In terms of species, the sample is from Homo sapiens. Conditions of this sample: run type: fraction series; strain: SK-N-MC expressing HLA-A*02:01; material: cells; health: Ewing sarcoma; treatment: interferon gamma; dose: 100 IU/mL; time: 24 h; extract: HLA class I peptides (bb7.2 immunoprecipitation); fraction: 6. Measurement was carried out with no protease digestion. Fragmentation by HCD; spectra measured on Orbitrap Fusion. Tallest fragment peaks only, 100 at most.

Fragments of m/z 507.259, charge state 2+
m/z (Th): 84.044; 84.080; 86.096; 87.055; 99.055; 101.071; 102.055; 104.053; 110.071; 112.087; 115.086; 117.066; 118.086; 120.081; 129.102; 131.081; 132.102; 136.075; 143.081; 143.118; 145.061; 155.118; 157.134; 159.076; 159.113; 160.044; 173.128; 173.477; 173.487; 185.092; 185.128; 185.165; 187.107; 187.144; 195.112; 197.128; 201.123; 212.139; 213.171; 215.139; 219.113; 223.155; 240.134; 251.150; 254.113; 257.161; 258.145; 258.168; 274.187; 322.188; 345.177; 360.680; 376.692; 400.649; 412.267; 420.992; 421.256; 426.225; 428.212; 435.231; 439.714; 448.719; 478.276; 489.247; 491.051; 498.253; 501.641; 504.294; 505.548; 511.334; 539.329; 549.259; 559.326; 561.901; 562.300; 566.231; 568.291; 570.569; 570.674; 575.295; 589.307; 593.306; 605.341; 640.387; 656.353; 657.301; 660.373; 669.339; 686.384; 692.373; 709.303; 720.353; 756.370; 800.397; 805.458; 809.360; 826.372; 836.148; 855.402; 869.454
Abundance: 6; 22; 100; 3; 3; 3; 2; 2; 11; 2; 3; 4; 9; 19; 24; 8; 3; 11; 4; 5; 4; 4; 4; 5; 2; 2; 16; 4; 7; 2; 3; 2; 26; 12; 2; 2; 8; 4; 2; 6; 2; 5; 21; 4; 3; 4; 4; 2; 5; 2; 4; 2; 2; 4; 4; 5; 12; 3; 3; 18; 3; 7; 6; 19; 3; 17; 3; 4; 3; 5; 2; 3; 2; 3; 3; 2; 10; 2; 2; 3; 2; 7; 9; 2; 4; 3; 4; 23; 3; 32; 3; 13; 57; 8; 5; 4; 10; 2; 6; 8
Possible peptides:
1. GSLSTM[+15.9949]FRV: very high
Modifications: oxidation on M6; Monoisotopic mass: 1012.5012 Da; Explained intensity: 53%; Source protein: Histone acetyltransferase type B catalytic subunit (HAT1, O14929); Residues: 81-89; Protein's organism: Homo sapiens; Neutral mass: 1012.503 Da; Residues whose order the peaks leave open: G1-S2
Identified fragments: 86.096 = imm. L/I | 104.053 = imm. M | 112.087 = imm. R-NH3 | 117.066 = a2+ | 118.086 = y1+ | 120.081 = imm. F | 145.061 = b2+ | 173.128 = internal SL-CO | 201.123 = internal SL | 240.134 = b3-H2O+ | 257.161 = y2-NH3+ | 258.145 = b3+ | 274.187 = y2+ | 345.177 = b4+ | 421.256 = y3+ | 426.225 = y7-H2O++ | 428.212 = b5-H2O+ | 435.231 = y7++ | 439.714 = b8-H2O++ | 448.719 = b8++ | 498.253 = parent-H2O++ | 504.294 = y4-CH4SO+ | 568.291 = y4+ | 605.341 = y5-CH4SO+ | 669.339 = y5+ | 692.373 = y6-CH4SO+ | 756.370 = y6+ | 805.458 = y7-CH4SO+ | 869.454 = y7+